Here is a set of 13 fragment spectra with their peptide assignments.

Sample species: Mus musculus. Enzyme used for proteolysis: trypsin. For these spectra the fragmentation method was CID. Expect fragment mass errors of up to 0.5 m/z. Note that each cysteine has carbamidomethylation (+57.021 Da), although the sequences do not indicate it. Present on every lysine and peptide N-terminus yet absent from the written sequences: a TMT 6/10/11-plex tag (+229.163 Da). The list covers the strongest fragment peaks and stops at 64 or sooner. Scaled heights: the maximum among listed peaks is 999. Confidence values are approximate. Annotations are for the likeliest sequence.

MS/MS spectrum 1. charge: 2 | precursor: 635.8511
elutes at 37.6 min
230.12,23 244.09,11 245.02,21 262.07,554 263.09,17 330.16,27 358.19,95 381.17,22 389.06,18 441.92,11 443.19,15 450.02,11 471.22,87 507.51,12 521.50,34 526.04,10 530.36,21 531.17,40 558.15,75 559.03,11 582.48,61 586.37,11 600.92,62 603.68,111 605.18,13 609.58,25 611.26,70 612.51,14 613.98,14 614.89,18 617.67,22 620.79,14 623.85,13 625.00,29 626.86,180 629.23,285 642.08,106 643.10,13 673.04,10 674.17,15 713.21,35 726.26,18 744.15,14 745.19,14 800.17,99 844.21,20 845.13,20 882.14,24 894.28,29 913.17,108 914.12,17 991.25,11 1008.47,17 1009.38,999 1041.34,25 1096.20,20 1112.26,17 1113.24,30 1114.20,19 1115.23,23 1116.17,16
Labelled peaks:
1009.38 b8
262.07 y2
629.23 b4
626.86 precursor-H2O++
913.17 y9
642.08 y6
800.17 y8
358.19 b1
471.22 b2
558.15 b3
611.26 b4-H2O
713.21 y7
894.28 b7
625.00 y6-NH3
330.16 a1
530.36 a3
245.02 y2-NH3
914.12 y9 13C
643.10 y6 13C
559.03 b3 13C
Call: QLSAPPADSR (99%)
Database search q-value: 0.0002

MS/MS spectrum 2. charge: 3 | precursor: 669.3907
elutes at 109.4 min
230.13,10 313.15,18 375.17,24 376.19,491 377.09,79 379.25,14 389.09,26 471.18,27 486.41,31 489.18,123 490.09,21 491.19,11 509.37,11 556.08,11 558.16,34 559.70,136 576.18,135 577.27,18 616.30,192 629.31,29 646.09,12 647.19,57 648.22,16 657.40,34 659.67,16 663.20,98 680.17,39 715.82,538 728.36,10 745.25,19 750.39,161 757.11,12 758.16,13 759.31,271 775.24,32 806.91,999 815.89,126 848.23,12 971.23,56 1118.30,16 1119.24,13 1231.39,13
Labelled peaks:
806.91 b13-H2O++
715.82 b11++
376.19 y1
759.31 b12++
616.30 b9++
750.39 b12-H2O++
559.70 b8++
576.18 y3
815.89 b13++
489.18 y2
663.20 precursor-H2O+++
377.09 y1 13C
647.19 y4
971.23 b7
680.17 b10++
558.16 y3-H2O
775.24 y5
486.41 b7++
629.31 y4-H2O
471.18 y2-H2O
490.09 y2 13C
577.27 y3 13C
648.22 y4 13C
Call: TISDPEVFLQASLK (99%)
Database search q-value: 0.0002

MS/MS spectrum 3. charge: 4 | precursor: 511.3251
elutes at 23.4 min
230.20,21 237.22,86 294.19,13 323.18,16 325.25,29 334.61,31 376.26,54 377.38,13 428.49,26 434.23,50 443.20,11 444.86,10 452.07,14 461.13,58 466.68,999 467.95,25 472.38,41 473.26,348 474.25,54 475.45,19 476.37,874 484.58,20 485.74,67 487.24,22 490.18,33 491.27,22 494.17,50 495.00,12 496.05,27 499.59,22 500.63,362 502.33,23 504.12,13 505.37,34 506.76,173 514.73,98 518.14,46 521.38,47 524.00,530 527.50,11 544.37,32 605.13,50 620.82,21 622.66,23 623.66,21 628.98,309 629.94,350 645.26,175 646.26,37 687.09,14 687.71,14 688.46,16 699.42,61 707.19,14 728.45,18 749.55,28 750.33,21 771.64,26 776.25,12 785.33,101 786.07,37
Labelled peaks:
466.68 b7+++
524.00 b9+++
500.63 b8+++
473.26 y2
645.26 y4
506.76 precursor-H2O++++
785.33 b9++
237.22 y2++
699.42 b7++
474.25 y2 13C
376.26 y1
521.38 y8++
646.26 y4 13C
544.37 y3
377.38 y1 13C
Call: KGKPPSDTAPK (99%)
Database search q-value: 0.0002

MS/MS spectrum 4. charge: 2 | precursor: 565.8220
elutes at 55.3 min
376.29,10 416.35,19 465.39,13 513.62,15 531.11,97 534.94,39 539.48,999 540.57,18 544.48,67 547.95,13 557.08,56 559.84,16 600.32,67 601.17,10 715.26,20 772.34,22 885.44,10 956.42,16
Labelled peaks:
531.11 b3
600.32 y5
772.34 b5
715.26 y6
601.17 y5 13C
885.44 b6
Call: ADDLQLAR (99%)
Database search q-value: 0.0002

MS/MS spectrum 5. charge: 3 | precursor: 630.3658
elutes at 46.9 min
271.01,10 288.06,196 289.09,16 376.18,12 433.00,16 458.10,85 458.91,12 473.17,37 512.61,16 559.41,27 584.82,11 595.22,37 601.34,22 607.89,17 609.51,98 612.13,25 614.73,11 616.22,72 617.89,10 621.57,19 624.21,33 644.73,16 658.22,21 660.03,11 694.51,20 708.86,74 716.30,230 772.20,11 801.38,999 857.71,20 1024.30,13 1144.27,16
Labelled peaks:
801.38 b14++
716.30 y14++
288.06 y2
609.51 b10++
458.10 b2
595.22 b4-NH3
624.21 precursor-H2O+++
612.13 b4
601.34 y5
458.91 b2 13C
Call: VEPGPRPPGTAVVDLR (99%)
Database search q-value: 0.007

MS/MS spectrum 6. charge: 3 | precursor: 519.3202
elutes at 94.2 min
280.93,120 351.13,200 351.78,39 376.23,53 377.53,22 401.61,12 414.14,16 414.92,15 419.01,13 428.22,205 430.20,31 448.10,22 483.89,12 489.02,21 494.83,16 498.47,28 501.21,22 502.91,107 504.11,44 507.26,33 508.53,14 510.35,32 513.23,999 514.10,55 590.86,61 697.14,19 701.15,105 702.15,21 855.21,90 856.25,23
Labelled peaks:
513.23 precursor-H2O+++
428.22 b7++
351.13 y4++
701.15 y4
855.21 b7
590.86 b10++
430.20 y6++
856.25 b7 13C
377.53 b6++
702.15 y4 13C
489.02 y2
697.14 b5
Call: SPGLLGTPDLK (99%)
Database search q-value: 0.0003

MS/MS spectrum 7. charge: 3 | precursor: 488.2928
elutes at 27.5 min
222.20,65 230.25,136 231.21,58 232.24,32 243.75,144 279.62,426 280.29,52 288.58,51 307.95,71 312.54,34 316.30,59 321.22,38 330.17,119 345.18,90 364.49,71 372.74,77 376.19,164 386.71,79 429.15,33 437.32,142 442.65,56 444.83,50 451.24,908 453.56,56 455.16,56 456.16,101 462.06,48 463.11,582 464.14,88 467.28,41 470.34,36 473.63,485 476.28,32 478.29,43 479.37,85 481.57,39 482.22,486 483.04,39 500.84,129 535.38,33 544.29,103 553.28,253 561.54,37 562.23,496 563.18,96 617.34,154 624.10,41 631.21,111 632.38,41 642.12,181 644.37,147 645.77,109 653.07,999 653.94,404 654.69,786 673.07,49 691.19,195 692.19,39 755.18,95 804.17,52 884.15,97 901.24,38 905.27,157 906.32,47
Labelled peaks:
451.24 b6++
463.11 y2
562.23 y3
482.22 precursor-H2O+++
279.62 b3++
691.19 y4
376.19 y1
905.27 y6
500.84 b7++
330.17 b4++
544.29 b8++ or y3-H2O
563.18 y3 13C
464.14 y2 13C
906.32 y6 13C
692.19 y4 13C
901.24 b6
Call: GRDTIEVSK (99%)
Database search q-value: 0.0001

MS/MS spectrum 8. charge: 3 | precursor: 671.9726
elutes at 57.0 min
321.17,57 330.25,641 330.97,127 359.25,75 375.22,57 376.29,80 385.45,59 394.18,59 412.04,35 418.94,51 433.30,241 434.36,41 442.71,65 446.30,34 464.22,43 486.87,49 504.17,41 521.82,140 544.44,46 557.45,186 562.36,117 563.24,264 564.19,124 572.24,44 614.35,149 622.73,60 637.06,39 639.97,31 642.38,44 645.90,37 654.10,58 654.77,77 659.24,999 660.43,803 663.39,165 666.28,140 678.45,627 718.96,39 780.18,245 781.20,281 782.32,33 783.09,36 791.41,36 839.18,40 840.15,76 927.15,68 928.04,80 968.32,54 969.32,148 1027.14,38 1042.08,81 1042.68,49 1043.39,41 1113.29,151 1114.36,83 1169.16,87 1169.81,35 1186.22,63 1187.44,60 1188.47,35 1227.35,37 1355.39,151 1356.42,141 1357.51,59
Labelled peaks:
659.24 y4
330.25 y4++
678.45 b9++
780.18 b4
433.30 y2
557.45 b7++
1113.29 b7
1355.39 b9
614.35 b8++
1356.42 b9 13C
521.82 b6++
666.28 precursor-H2O+++
562.36 y3
1114.36 b7 13C
1042.08 b6
376.29 y1
927.15 b5
394.18 y5++
486.87 y7++
434.36 y2 13C
1227.35 b8
791.41 b11++
Call: DDCCFDANQPEGK (99%)
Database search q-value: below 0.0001

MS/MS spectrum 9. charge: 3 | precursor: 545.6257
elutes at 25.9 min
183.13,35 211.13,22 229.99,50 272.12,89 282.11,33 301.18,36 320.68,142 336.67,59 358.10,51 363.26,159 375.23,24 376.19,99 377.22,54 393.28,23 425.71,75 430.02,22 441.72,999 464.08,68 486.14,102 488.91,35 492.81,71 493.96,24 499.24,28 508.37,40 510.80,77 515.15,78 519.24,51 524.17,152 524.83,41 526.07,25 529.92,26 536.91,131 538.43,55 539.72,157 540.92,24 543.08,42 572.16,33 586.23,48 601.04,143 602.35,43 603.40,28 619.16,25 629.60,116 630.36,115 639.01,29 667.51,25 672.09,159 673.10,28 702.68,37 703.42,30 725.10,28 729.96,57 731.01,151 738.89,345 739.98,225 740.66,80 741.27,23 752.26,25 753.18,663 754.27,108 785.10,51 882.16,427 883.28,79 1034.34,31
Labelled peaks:
441.72 y7++
753.18 b5
882.16 y7
672.09 y5
539.72 precursor-H2O+++
731.01 b11++
601.04 y4
320.68 b4++
754.27 b5 13C
486.14 b2
272.12 b3++
883.28 y7 13C
515.15 a3
464.08 y3
785.10 y6
358.10 b1
586.23 b9++
543.08 b3
673.10 y5 13C
Call: QQGPIPIAHCER (99%)
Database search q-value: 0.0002

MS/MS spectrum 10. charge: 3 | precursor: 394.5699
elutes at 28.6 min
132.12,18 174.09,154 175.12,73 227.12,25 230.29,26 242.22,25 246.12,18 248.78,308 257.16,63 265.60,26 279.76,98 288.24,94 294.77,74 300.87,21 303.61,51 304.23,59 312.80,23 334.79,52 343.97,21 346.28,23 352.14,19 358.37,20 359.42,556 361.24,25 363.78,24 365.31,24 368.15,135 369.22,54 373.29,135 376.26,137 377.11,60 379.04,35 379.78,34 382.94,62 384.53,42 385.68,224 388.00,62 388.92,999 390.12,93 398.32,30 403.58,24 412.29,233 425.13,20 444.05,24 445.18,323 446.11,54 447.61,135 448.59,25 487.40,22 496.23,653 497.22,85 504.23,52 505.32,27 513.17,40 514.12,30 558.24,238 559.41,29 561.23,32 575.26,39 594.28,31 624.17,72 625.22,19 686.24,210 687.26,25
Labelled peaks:
388.92 precursor-H2O+++
496.23 y4
359.42 y3
445.18 b2
248.78 y4++
558.24 b3
412.29 b5++
686.24 b4
447.61 b6++
279.76 b3++
288.24 y2
497.22 y4 13C
624.17 y5
446.11 b2 13C
559.41 b3 13C
687.26 b4 13C
625.22 y5 13C
Call: TNLQHAIR (98%)
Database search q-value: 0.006

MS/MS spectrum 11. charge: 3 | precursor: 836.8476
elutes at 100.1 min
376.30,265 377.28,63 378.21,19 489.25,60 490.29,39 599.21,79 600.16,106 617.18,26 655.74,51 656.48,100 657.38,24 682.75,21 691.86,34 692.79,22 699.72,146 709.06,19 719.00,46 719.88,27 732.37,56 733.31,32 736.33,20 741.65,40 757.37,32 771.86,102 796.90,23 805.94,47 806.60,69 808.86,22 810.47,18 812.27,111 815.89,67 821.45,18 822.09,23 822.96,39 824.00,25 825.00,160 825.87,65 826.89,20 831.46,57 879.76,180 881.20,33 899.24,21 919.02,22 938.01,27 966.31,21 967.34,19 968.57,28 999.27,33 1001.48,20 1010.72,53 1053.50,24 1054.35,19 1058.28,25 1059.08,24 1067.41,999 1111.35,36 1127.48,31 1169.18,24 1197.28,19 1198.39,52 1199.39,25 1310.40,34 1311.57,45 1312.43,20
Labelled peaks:
699.72 y13++
812.27 y16-H2O++
771.86 b3
656.48 b9++
1010.72 b6
1111.35 b18++
Call: ALKPAATLSAVQNLVVEGLR (99%)
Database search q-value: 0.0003

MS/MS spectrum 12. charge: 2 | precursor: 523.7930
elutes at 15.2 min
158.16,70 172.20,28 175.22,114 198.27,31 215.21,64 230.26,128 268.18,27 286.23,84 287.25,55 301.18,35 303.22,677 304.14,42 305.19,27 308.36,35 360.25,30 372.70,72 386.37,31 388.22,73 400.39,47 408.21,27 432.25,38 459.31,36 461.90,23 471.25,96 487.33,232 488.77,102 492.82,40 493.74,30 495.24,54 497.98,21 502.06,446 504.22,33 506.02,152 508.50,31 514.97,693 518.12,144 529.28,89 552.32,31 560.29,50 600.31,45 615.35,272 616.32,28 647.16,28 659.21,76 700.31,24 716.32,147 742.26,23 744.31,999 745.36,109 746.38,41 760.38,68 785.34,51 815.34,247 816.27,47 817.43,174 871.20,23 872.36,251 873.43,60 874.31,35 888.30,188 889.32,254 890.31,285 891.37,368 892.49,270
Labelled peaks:
744.31 b5
514.97 precursor-H2O++
303.22 y3
615.35 b4
872.36 b7
815.34 b6
487.33 b3
716.32 a5
175.22 y1
745.36 b5 13C
286.23 y3-NH3
659.21 y6
388.22 b2
760.38 y7
873.43 b7 13C
560.29 y5
816.27 b6 13C
432.25 y4
459.31 a3
360.25 a2
616.32 b4 13C
742.26 y7-H2O
Call: GTVQEAGR (99%)
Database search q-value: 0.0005

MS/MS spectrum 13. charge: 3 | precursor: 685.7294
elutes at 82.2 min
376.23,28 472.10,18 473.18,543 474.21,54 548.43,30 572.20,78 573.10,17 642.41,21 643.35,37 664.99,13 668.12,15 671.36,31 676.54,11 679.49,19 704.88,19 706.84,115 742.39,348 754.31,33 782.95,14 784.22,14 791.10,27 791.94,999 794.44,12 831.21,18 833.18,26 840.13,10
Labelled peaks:
791.94 b14++
473.18 y2
742.39 b13++
706.84 b12++
572.20 y3
474.21 y2 13C
643.35 y4
754.31 y6-NH3
376.23 y1
573.10 y3 13C
Call: VGLEAIELDDGAAVPK (90%)
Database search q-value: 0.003